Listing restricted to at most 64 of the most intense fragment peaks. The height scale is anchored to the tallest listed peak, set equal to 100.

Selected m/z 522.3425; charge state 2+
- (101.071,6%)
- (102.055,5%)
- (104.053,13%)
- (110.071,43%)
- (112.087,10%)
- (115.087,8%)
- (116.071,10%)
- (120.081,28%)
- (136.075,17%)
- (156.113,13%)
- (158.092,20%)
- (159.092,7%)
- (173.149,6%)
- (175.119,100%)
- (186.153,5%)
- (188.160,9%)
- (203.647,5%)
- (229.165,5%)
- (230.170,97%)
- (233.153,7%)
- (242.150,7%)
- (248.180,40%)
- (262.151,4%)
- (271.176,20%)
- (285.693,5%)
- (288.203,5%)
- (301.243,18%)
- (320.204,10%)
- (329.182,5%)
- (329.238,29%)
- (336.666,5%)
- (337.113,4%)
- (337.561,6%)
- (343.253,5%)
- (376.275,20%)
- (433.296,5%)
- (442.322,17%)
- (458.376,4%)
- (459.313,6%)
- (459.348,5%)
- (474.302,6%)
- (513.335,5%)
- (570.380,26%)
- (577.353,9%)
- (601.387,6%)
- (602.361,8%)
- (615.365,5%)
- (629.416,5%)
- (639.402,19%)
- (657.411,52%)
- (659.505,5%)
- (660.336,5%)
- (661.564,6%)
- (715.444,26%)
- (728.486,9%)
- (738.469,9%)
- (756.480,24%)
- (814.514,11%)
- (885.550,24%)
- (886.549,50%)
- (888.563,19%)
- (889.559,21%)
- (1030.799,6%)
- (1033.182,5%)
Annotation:
175.119 y1 +R
288.203 y2 +L
474.302 y4 +SV
602.361 y5 +Q
715.444 y6 +L
329.238 b1 +(tmt)-V
442.322 b2 +L
570.380 b3 +Q
657.411 b4 +S
756.480 b5 +V
158.092 y1-17
271.176 y2-17
639.402 b4-18
738.469 b5-18
301.243 a1
629.416 a4
728.486 a5
513.335 prec-18(2+)
329.182 internal LQS
101.071 immonium Q
112.087 immonium R-17
230.170 cleaved tag
Peptide: (tmt)-VLQSVLR (prob. 99%)
Modifications: a TMT 6/10/11-plex tag on the N-terminus; Calculated monoisotopic mass: 1042.6702 Da; Precursor error: +0.3 ppm; Matched intensity: 52%; Measured neutral mass: 1042.670 Da

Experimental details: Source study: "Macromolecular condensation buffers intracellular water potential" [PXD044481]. organism=Mus musculus. Sample details: material: primary lung fibroblasts; tmt channels: control, hypoosmotic, hyperosmotic, low temperature, high temperature (duplicates) mixed in one run. Cleavage enzyme: trypsin. The measurements used Q Exactive as the mass spectrometer and HCD for fragmentation.